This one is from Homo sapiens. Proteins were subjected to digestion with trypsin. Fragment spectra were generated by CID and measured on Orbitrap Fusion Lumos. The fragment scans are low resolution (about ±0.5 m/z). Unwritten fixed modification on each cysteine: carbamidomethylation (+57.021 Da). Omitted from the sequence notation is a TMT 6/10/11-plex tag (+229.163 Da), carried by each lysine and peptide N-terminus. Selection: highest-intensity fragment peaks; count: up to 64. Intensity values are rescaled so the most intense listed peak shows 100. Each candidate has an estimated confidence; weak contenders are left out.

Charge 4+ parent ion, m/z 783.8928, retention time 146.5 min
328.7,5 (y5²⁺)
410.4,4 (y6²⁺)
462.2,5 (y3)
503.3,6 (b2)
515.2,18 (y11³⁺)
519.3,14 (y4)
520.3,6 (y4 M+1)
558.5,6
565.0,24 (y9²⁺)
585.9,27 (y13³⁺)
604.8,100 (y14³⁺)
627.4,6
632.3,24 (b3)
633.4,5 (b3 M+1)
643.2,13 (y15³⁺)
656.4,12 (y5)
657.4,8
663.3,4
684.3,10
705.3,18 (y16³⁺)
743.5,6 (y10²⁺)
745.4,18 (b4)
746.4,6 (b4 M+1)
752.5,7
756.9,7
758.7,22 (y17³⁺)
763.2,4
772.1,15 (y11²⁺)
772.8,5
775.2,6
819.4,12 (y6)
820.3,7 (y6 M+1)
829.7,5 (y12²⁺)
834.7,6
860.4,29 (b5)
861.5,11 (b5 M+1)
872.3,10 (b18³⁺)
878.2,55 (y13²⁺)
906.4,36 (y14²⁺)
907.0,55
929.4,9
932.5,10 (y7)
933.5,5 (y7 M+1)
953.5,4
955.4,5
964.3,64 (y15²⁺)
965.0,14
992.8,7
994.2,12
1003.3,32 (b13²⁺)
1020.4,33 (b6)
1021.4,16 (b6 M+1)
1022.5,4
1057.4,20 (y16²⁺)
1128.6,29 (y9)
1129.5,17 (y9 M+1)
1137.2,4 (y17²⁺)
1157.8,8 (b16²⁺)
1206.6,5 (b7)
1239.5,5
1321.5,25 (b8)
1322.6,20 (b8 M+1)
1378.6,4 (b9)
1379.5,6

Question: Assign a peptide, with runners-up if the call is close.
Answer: CIELDCWDGPDGKPVIYHGWTR (prob. 0.99)

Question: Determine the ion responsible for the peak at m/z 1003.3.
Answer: m/z 1003.3 is due to b13²⁺, that is, the first 13 residues (CIELDCWDGPDGK), charge 2+.